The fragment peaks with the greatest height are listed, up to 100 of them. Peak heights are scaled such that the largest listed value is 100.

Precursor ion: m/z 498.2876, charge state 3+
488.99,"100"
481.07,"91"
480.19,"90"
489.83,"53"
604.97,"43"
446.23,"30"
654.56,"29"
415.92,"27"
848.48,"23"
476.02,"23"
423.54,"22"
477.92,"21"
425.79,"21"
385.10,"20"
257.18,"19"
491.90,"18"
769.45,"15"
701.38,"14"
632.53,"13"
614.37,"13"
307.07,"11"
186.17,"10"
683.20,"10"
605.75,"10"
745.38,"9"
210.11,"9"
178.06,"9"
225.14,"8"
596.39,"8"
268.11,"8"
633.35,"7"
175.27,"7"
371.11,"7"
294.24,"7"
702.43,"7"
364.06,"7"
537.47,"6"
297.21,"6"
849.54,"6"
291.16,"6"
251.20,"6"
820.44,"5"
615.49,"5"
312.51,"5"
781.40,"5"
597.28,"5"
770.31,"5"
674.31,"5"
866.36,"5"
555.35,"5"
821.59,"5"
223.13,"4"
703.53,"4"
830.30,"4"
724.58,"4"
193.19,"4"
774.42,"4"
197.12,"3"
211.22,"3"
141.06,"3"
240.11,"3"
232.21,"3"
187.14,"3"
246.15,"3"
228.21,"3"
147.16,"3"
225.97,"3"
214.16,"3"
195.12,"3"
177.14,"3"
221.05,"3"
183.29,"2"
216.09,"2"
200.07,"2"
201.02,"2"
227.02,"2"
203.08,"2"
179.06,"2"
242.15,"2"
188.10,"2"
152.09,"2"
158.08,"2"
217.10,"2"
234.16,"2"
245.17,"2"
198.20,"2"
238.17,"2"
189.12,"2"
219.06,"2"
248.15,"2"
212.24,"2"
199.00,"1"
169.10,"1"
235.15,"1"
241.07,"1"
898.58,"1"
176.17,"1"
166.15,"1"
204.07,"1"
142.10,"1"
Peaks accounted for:
147.16	y1
291.16	y3
225.14	y6^3
769.45	y7
385.10	y7^2
555.35	y10^2
604.97	y11^2
654.56	y12^2
186.17	b1
596.39	b5
724.58	b6
480.19	b8^2
537.47	b9^2
216.09	y2-18
257.18	a2 or y7^3
770.31	y7 iso1
Likeliest peptide: [+57.0215]-KVVIVKPHDEGSK, probability 50% / K[+57.0215]VVIVKPHDEGSK, probability 20%
The fragments leave the site open.

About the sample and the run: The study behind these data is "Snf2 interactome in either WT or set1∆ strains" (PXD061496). The sample was obtained from Saccharomyces cerevisiae. Sample conditions: material: Snf2-GFP affinity purification; extract: GFP nanobody pull-down, in-gel trypsin digest. The sample was digested using trypsin. Data acquired on Orbitrap Fusion. Fragment masses are of low resolution, good to about 0.5 m/z.